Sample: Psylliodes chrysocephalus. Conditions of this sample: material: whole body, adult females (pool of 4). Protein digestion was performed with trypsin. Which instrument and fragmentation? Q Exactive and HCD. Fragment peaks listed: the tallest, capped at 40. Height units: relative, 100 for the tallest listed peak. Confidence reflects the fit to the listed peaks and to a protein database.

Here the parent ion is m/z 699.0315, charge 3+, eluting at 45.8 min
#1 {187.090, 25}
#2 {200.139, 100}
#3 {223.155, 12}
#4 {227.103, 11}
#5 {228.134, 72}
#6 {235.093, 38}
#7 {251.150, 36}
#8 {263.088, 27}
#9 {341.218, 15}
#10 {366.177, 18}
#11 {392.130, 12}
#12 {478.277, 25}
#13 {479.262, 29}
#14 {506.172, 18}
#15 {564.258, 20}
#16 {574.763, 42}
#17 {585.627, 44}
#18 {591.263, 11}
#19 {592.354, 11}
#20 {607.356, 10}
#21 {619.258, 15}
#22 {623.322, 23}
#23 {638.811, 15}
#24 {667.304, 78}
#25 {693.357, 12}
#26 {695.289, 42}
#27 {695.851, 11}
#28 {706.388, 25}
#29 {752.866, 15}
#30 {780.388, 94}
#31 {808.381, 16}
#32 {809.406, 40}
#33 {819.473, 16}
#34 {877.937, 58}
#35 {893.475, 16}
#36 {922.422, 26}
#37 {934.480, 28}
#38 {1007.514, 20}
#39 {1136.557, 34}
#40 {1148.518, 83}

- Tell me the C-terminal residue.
  Residue: arginine (R).

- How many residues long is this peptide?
  Length: 17 residues.

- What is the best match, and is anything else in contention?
    NIIHLDIKPENIMC[Carbamidomethyl]QTR: 0.99

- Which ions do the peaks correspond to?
  - 200.139: a2
- 223.155: IH-CO internal
- 227.103: PE internal
- 228.134: b2
- 251.150: IH internal
- 341.218: b3
- 366.177: HLD internal
- 478.277: b4
- 479.262: IHLD internal
- 564.258: y4
- 574.763: y9²⁺
- 585.627: y14³⁺
- 623.322: y15³⁺
- 638.811: y10²⁺
- 693.357: precursor-NH3³⁺
- 706.388: b6
- 752.866: y12²⁺
- 808.381: y6
- 809.406: y13²⁺
- 819.473: b7
- 877.937: y14²⁺
- 922.422: y7
- 934.480: y15²⁺
- 1148.518: y9